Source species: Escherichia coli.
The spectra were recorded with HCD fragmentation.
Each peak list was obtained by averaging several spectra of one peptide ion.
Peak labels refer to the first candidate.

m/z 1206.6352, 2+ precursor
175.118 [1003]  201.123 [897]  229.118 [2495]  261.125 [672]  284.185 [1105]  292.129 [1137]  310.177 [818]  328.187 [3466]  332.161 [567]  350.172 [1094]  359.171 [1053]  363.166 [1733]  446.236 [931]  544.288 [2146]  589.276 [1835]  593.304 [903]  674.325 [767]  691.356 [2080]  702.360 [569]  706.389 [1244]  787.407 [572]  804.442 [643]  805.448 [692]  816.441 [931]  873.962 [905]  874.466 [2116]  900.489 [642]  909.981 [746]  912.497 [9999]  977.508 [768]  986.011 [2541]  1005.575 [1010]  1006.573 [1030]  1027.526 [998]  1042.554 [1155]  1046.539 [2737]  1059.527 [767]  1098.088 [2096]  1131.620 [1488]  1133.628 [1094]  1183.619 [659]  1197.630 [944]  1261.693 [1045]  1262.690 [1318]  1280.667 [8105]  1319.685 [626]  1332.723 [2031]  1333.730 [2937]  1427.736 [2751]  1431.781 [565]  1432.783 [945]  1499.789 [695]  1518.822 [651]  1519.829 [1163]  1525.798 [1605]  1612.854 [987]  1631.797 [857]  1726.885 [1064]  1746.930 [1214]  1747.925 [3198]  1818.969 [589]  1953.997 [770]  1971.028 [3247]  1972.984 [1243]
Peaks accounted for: 912.497: y8, 1280.667: y12, 328.187: b3, 1427.736: y13, 229.118: b2, 589.276: y5, 359.171: int. PFN, 175.118: y1, 1027.526: y9, 1197.630: precursor-H2O²⁺, 201.123: a2, 310.177: b3-H2O, 1953.997: y17-H2O, 977.508: y17-H2O²⁺, 1183.619: y11, 702.360: y6
Suggested sequence: EVVLPFNK(+58.01)FPGVDPLLGPEMR - secure
Formula: C112H174N26O31S
Calculated monoisotopic mass: 2411.2559 Da
Bonds covered: 10 of 20
Protein's organism: Escherichia coli
Stretches of unproven order: E1-V2, L4-K8, G11-V12, P14-L15, G17-M20